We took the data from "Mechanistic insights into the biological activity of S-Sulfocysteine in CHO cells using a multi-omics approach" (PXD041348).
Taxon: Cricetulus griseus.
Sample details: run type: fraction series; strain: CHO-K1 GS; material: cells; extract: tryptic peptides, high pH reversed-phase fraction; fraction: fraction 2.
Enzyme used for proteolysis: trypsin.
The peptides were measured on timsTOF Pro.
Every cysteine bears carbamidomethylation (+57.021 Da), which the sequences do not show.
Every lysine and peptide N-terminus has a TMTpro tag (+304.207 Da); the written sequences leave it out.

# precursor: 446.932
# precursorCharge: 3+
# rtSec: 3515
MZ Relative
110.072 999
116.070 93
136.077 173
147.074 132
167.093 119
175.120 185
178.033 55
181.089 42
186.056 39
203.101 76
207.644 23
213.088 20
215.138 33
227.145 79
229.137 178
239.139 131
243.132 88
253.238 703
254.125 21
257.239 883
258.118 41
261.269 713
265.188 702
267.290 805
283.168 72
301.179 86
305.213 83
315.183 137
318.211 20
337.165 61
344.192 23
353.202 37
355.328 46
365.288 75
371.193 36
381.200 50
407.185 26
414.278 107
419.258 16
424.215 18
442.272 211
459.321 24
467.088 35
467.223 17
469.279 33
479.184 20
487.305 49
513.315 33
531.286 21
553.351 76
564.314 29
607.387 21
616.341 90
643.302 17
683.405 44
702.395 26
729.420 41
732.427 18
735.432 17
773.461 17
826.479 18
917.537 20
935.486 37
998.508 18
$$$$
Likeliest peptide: HAPIEQLAR
Confidence: 0.99
Mods: only the fixed ones
Backbone bonds with an ion: 6 of 8
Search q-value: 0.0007
Neutral mass: 1337.774 Da
Identified fragments:
mz,ion
110.072,immonium H
442.272,b1
175.120,y1
414.278,a1
616.341,y5
305.213,intact tag
487.305,y4
729.420,y6
371.193,IEQ internal
513.315,b2
826.479,y7